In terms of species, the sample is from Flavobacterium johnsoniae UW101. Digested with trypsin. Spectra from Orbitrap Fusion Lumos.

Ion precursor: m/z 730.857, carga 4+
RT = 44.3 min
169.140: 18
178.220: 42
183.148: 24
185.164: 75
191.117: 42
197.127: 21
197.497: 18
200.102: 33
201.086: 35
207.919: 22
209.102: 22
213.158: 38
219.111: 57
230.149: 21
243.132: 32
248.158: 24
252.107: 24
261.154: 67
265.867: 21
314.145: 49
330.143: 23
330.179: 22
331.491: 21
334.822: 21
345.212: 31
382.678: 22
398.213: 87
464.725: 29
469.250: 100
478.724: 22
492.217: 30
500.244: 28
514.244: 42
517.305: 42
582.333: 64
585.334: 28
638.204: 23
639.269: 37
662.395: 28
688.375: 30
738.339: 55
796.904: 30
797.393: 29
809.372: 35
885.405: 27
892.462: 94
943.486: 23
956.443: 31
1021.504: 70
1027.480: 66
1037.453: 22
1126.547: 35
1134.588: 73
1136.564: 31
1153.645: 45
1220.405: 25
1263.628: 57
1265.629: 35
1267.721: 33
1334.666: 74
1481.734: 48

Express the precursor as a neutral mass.
The expression (m/z − 1.00728) × 4 evaluates to 2919.399 Da.

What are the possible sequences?
DEKHEVFAAVNAQFAELEYFLAHNK
Probability correct: 99%

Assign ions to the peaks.
469.250 = y4, 892.462 = y7, 398.213 = y3, 1334.666 = y11, 1134.588 = y9, 1021.504 = y8, 261.154 = y2, 1027.480 = b9, 582.333 = y5, 219.111 = internal FA, 1263.628 = y10, 738.339 = b6, 314.145 = internal NAQ, 1481.734 = y12, 191.117 = internal FA-28, 514.244 = b9^2, 639.269 = b5, 1265.629 = y22-18^2, 201.086 = internal AE, 1126.547 = b10, 200.102 = internal AQ, 243.132 = internal EL, 956.443 = b8, 492.217 = b4-18, 885.405 = b7, 252.107 = internal HN, 209.102 = internal AH, 478.724 = b8^2

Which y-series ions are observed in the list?
y2, y3, y4, y5, y7, y8, y9, y10, y11 and y12.

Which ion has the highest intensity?
It is y4 at m/z 469.250: the last 4 residues (AHNK), charge 1+.

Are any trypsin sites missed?
1, C-terminal to K3.

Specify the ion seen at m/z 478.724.
The ion b8^2 gives the peak at m/z 478.724; it corresponds to the first 8 residues (DEKHEVFA), charge 2+.